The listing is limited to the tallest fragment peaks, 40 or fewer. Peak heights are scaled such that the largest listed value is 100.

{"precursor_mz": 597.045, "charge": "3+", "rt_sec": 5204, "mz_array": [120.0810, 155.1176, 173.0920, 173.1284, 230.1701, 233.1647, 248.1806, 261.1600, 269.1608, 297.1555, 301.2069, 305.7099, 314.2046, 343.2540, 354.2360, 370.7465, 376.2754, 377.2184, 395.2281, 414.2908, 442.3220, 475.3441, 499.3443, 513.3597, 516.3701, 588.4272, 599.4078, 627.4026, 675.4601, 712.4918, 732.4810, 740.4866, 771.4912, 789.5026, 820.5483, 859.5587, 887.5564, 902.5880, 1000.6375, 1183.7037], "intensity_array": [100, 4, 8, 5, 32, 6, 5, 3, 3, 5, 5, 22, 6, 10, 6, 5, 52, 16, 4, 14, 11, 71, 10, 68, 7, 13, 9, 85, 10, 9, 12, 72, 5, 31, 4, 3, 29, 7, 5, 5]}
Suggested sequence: (+229.16)-LVGQIFLGGSIVK(+229.16), probability 99%
Modified residues: a TMT 6/10/11-plex tag on the N-terminus and a TMT 6/10/11-plex tag on K13; Monoisotopic mass: 1788.1279 Da; Matched intensity: 76%; Backbone bonds with an ion: 12 of 12; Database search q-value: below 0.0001; Protein match: Methanethiol oxidase (SELENBP1, F7CI32); Taxon: Equus caballus; Observed mass: 1788.113 Da
Fragment annotation:
* 120.0810 = Imm-F
* 230.1701 = cleaved tag
* 233.1647 = internal IF-CO
* 261.1600 = internal IF
* 343.2540 = b1+
* 376.2754 = y1+
* 442.3220 = b2+
* 475.3441 = y2+
* 499.3443 = b3+
* 588.4272 = y3+
* 599.4078 = a4+
* 627.4026 = b4+
* 675.4601 = y4+
* 712.4918 = a5+
* 732.4810 = y5+
* 740.4866 = b5+
* 771.4912 = y6-H2O+
* 789.5026 = y6+
* 859.5587 = a6+
* 887.5564 = b6+
* 902.5880 = y7+
* 1000.6375 = b7+
* 1183.7037 = b10-H2O+

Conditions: Derived from Equus caballus. The sample: strain: Warmblood; material: gluteus medius muscle; mixed groups: myofibrillar myopathy and control horses in one TMT10 set; extract: RIPA buffer protein extract, tryptic peptides. The proteins were cleaved with trypsin. The mass spectrometer was Q Exactive HF.